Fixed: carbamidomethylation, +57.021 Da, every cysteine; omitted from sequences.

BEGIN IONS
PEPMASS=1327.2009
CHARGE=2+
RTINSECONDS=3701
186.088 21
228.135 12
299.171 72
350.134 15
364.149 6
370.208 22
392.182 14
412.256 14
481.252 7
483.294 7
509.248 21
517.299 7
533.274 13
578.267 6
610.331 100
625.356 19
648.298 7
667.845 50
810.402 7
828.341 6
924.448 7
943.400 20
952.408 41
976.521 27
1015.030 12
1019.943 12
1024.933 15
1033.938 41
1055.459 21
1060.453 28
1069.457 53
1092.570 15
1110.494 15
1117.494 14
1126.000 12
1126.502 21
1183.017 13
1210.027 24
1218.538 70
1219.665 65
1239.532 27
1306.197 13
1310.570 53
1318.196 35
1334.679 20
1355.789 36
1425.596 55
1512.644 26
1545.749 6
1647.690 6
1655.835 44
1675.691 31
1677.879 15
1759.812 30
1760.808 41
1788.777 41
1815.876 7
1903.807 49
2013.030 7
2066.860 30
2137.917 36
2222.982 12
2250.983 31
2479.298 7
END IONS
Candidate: (pyro)-QLISLSPVAAQLDDSRPGQSVGYIR 60%
Measured neutral mass: 2652.387 Da
Ions assigned: 1219.665 y11+ | 667.845 y12++ | 1318.196 p-H2O++ | 976.521 y9+ | 1334.679 y12+ | 625.356 b6+ | 1677.879 b16+ | 1015.030 y19++ | 2479.298 b24+ | 1545.749 y14-NH3+

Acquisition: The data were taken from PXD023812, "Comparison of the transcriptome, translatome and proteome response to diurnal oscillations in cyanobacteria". The sample was obtained from Synechocystis sp. PCC 6803 substr. GT-I. Protease for the digest: trypsin. Which instrument and fragmentation? Q Exactive HF and HCD.